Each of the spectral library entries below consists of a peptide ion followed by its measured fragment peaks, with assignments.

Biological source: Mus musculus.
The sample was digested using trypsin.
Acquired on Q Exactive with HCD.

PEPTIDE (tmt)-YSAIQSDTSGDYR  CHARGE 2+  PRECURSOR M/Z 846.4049
* (112.087, 2) Imm-R-17
* (115.087, 2)
* (136.076, 12) Imm-Y
* (138.055, 3)
* (158.092, 6) y1-17
* (171.076, 2)
* (175.119, 19) y1
* (186.153, 2)
* (188.159, 3)
* (206.092, 5)
* (230.170, 36) tag ion
* (248.181, 3)
* (251.102, 2)
* (321.155, 10) y2-17
* (338.182, 100) y2
* (365.238, 10) a1
* (369.199, 4)
* (393.233, 15) b1
* (452.271, 3) a2
* (480.265, 14) b2
* (523.308, 6) a3
* (533.293, 2) b3-18
* (551.302, 23) b3
* (636.391, 4) a4
* (664.386, 16) b4
* (698.309, 20) y6
* (792.444, 11) b5
* (837.401, 2) p-18^2+
* (879.475, 3) b6
* (900.368, 3) y8
* (994.503, 12) b7
* (1028.428, 3) y9
* (1141.510, 4) y10
* (1212.550, 3) y11
* (1299.580, 9) y12
* (1354.632, 11) b11
* (1462.644, 4)
* (1533.682, 4)
* (1534.680, 7)
* (1536.691, 5)
Estimated probability: 99%

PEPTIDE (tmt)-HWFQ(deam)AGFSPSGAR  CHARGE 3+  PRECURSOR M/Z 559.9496
* (102.055, 9)
* (110.071, 61) Imm-H
* (120.081, 100) Imm-F
* (136.076, 13)
* (157.097, 6) int SP-28
* (158.092, 7) y1-17
* (159.091, 49) Imm-W
* (173.150, 6)
* (175.119, 29) y1
* (176.160, 6)
* (177.102, 7)
* (184.096, 6)
* (185.092, 5) int SP
* (230.170, 60) tag ion
* (244.134, 10) y5^2+
* (248.180, 43)
* (277.158, 18) b2^2+
* (336.694, 18)
* (336.740, 5)
* (339.234, 9) a1
* (343.255, 5)
* (350.692, 8) b3^2+
* (367.229, 60) b1
* (376.275, 21)
* (390.209, 12) y4
* (415.213, 14) b4^2+
* (470.235, 9) y5-17
* (487.262, 28) y5
* (525.314, 5) a2
* (553.308, 26) b2
* (574.294, 17) y6
* (661.724, 5)
* (700.375, 8) b3
* (721.361, 5) y7
* (778.383, 14) y8
* (829.416, 8) b4
* (849.420, 10) y9
* (978.463, 7) y10
* (1033.462, 5)
* (1034.269, 5)
Estimated probability: 99%